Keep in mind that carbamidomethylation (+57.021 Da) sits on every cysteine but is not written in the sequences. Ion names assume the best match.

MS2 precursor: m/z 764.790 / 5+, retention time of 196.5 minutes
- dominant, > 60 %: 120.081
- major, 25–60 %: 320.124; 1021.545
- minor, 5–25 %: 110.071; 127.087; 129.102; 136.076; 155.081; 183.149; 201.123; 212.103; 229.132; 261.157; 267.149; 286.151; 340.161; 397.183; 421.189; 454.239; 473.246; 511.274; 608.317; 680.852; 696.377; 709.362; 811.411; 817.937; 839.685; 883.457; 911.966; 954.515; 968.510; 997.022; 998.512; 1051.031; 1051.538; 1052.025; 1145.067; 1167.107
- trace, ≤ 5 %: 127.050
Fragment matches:
- 261.16: y2 +NK
- 696.38: y6
- 811.41: y7 +D
- 1021.55: y9 +PI
- 511.27: y9^2+
- 680.85: y13^2+
- 454.24: y13^3+
- 709.36: y14^2+ +G
- 473.25: y14^3+
- 883.46: y27^3+
- 320.12: b3 +GDF
- 1051.03: b20^2+
- 1145.07: b22^2+ +MG
- 129.10: y1-H2O
- 608.32: y5-NH3
- 127.09: GP-CO internal
- 155.08: GP internal
- 212.10: GPG internal
- 286.15: ER internal
- 340.16: PGGQ internal
- 110.07: imm H
- 120.08: imm F
- 1051.54: b20^2+ iso1
Proposed peptide: GDFFPPERPQQLPHGLGGIGMGLGPGGQPIDANHLNK selected as M+1 85%
Modifications: none
Calculated mass: 3817.9111 Da
Intensity explained: 73%
Bond coverage: 10 of 36
Protein: Heterogeneous nuclear ribonucleoprotein M (HNRNPM, P52272)
Residues: 286-322
Species: Homo sapiens
Measured neutral mass: 3818.914 Da (M+1 peak)

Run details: In terms of species, the sample is from Homo sapiens. The sample: material: formalin-fixed paraffin-embedded tumor tissue; clinical group: diffuse large B-cell lymphoma; mixed: patient tumor and super-SILAC cell line standard; extract: tryptic peptides, strong anion exchange fractionation. Enzyme: trypsin. Fragmentation used: HCD.